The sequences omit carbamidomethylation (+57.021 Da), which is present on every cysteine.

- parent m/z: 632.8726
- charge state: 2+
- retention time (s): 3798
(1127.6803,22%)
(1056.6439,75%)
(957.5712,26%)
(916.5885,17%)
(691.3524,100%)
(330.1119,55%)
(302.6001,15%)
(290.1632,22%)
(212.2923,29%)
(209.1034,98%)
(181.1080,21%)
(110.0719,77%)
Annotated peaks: 110.0719 (immonium H), 181.1080 (a(2)), 209.1034 (b(2)), 290.1632 (b(3)-H2O), 957.5712 (y(9)), 1056.6439 (y(10)), 1127.6803 (y(11))
Leading candidate: HAVATEALLLAR [fairly high, 90%]
Theoretical neutral mass: 1263.7299 Da | Error: +0.6 ppm | Matched intensity: 61% | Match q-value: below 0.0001 | Precursor neutral mass: 1263.731 Da

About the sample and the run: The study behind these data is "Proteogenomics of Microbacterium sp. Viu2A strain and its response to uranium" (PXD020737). The biological material was derived from Microbacterium sp. The sample: strain: Viu2A. Proteins were subjected to digestion with trypsin. The mass spectrometer used for acquisition was Q Exactive HF.